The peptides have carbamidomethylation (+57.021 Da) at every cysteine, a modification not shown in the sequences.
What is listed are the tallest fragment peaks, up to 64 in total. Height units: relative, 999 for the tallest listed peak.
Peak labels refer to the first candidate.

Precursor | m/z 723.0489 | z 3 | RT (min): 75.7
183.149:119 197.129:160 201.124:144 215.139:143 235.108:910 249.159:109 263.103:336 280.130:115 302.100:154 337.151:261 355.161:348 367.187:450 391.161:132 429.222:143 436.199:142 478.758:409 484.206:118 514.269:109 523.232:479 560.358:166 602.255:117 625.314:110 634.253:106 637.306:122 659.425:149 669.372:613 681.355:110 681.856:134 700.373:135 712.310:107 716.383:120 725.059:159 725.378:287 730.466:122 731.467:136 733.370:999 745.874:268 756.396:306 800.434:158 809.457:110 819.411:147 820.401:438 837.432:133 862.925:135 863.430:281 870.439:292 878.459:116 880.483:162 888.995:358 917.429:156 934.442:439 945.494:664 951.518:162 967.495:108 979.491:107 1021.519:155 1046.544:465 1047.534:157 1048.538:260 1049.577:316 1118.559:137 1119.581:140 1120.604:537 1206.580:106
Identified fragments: y4+ = 436.20 | y5+ +S = 523.23 | y7+ +PL = 733.37 | y7++ = 367.19 | y8+ +S = 820.40 | y9+ +N = 934.44 | y10+ +L = 1047.53 | y11+ +A = 1118.56 | y17++ = 889.00 | b2+ +DF = 263.10 | b3+ +Q = 391.16 | b6+ +PVL = 700.37 | b7+ +H = 837.43 | b9+ +LV = 1049.58 | b10+ +A = 1120.60 | y7-CH4SO+ = 669.37 | y9-CH4SO+ = 870.44 | y9-NH3+ = 917.43 | y14-H2O++ = 725.38 | y17-NH3++ = 880.48 | b7-H2O+ = 819.41 | a2+ = 235.11 | int(PV) = 197.13 | int(LS) = 201.12 | int(PVLHL) = 560.36 | int(PVLHLV) = 659.43
Best hit: DFQPVLHLVALNSPLSGGM[Oxidation]R
Probability: 99%
PTMs: oxidation on M19; Calculated monoisotopic mass: 2166.1256 Da; Cleavages seen: 11 of 19; Taxon: Homo sapiens; Measured neutral mass: 2166.125 Da; Order taken from the database: D1-F2, P4-L6, L8-V9, P14-L15, G17-R20

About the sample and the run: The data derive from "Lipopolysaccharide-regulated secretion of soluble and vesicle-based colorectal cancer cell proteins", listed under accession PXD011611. Sample organism: Homo sapiens. Sample conditions: health: colorectal cancer. For digestion, trypsin was used. Instrument: Q Exactive; fragmentation: HCD.